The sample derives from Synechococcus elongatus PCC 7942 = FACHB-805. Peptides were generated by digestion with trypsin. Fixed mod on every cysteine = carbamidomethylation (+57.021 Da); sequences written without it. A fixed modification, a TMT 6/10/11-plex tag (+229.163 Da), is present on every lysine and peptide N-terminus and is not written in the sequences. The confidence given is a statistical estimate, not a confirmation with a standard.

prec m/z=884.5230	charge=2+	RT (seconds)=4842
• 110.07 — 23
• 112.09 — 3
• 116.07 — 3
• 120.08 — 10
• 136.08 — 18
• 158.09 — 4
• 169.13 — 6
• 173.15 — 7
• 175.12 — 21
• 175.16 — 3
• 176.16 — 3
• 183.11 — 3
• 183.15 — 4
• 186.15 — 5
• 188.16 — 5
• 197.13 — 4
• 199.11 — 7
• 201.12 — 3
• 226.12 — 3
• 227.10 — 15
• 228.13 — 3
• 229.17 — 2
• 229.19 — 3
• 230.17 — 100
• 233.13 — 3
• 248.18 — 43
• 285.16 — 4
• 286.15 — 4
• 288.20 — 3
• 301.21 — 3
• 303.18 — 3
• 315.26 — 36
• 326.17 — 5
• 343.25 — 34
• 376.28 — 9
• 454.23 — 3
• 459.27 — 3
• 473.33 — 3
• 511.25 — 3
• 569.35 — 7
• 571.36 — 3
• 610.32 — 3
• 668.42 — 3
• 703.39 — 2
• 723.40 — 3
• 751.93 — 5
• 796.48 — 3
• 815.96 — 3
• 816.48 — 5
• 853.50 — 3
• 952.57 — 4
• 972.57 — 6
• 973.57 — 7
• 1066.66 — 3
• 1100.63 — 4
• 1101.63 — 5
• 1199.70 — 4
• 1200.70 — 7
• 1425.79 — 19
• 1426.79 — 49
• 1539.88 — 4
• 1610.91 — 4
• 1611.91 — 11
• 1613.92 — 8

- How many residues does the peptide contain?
  It contains 14 residues.

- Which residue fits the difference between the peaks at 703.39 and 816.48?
  It works out to 113.09, which fits leucine or isoleucine (L/I) (residue mass 113.08).

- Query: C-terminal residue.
  Arginine, symbol R.

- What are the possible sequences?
  LPEVQGVLIMGVQR
Estimated probability: 0.99
Next best: none found

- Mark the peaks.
  112.09 Imm-R-NH3
158.09 y1-NH3
175.12 y1
230.17 whole tag
285.16 internal VQG
286.15 y2-NH3
303.18 y2
315.26 a1
326.17 internal PEV
343.25 b1
454.23 internal PEVQ
459.27 y4
511.25 internal PEVQG
569.35 b3
610.32 internal PEVQGV
668.42 b4
703.39 y6
796.48 b5
816.48 y7
853.50 b6
952.57 b7
972.57 y9
973.57 y9 iso1
1100.63 y10
1101.63 y10 iso1
1199.70 y11
1425.79 y13

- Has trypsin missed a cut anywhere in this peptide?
  No missed sites.

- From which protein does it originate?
  Uncharacterized serine protease syc0938_d (syc0938_d, P05676, Synechococcus sp.), residues 328 to 341 (other genes whose proteins hold it: 1).

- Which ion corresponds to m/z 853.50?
  The peak at m/z 853.50 comes from b6, that is, the first 6 residues (LPEVQG), charge 1+.

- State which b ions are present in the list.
  b1, b3, b4, b5, b6 and b7.